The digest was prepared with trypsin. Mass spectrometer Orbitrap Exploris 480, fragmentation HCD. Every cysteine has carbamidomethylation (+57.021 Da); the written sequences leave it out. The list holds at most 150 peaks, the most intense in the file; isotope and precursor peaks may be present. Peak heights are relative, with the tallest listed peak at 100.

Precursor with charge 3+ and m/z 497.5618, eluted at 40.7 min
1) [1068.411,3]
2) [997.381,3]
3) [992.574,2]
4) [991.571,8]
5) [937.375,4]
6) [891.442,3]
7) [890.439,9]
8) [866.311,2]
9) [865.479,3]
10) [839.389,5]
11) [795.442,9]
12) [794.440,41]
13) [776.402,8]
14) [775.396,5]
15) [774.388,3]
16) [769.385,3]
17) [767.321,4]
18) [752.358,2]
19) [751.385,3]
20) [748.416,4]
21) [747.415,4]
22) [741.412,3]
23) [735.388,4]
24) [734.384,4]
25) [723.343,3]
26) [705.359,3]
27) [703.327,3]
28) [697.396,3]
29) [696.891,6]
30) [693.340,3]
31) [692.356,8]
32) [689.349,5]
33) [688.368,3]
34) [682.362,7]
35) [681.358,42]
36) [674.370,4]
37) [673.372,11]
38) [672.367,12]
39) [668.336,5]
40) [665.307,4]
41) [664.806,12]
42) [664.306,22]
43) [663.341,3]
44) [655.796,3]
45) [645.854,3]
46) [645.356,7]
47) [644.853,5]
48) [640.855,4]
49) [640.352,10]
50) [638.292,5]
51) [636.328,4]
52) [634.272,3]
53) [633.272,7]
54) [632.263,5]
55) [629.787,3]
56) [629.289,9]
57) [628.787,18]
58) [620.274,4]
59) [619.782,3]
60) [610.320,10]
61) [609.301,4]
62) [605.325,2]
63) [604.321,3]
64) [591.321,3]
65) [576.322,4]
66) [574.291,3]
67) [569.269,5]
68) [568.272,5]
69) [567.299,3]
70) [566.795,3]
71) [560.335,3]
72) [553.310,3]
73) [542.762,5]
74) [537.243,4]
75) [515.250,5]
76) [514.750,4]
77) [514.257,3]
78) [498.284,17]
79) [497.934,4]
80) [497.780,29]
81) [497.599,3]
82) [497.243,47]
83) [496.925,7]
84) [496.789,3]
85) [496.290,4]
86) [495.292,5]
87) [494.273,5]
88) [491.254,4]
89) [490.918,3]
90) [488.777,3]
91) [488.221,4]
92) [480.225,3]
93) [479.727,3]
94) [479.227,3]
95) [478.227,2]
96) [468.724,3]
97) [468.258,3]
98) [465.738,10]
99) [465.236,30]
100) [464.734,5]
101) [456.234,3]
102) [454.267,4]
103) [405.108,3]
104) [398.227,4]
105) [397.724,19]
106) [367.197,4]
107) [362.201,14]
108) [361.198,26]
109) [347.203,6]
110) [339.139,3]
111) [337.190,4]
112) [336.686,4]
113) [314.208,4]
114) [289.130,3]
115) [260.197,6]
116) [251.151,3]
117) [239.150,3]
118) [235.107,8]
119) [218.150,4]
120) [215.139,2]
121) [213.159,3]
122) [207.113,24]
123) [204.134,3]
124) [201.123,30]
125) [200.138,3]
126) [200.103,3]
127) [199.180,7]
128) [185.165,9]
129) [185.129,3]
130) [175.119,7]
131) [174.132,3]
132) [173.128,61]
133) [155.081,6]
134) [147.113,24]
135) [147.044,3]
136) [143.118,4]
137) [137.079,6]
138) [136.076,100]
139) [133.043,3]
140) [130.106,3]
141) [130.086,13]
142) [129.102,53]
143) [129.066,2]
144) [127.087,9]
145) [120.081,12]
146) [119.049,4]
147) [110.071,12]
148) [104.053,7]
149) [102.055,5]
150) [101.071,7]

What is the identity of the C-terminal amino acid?
It is lysine (K).

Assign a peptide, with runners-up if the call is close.
YAGDGHNAEANMLK
Estimated probability: 0.99

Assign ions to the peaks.
136.076,Y immonium
129.102,y1-H2O+
207.113,a2+
147.113,y1+
664.306,y13++
628.787,y12++
130.086,y1-NH3+
664.806,y13++ isotope
110.071,H immonium
890.439,y8+
629.289,y12++ isotope
776.402,y7+
235.107,b2+
104.053,M immonium
260.197,y2+
137.079,Y immonium isotope
542.762,y10++
102.055,E immonium
665.307,y13++ 2nd isotope
620.274,y12-NH3++
576.322,y5+
130.106,y1-H2O+ isotope
705.359,y6+
514.257,y9++
891.442,y8+ isotope
655.796,y13-NH3++
619.782,y12-H2O++
629.787,y12++ 2nd isotope

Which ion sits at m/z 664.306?
m/z 664.306 represents y13++, namely the last 13 residues (AGDGHNAEANMLK), charge 2+.

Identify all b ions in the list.
b2.

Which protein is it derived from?
dITP/XTP pyrophosphatase (DW712_21985, A0A139LIV8, Bacteroides intestinalis), residues 89 to 102; number of other genes with the same peptide: 1.